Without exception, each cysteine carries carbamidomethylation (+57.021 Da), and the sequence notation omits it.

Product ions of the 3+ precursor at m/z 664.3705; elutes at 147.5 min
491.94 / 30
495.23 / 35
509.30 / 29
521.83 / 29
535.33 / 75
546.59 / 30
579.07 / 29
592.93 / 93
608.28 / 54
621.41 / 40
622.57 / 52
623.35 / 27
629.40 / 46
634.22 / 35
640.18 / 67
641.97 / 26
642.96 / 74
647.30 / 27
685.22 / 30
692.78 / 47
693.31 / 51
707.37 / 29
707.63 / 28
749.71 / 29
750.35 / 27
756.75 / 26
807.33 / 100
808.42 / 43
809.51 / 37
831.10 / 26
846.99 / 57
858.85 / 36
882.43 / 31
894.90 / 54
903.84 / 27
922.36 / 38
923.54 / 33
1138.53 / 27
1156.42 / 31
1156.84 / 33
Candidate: VKAPVIVQFSNGGASFIAGK as its M+1 isotope (90%)
Calculated monoisotopic mass: 1989.1047 Da
Bonds covered: 11 of 19
Matched peaks: 693.31: y_7, 750.35: y_8, 807.33: y_9, 882.43: y_18++, 495.23: b_5, 608.28: b_6, 707.37: b_7, 491.94: b_9++, 685.22: b_14++, 858.85: b_17++, 922.36: b_19++, 535.33: y_5 or b_10++, 808.42: y_9 iso1

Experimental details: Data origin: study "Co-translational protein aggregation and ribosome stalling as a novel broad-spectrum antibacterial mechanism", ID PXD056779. The sample was taken from Escherichia coli. Sample details: material: cells. The proteins had been digested by trypsin. Instrument for these spectra: LTQ Orbitrap Elite. Fragments were measured at unit resolution, so match them within 0.5 m/z.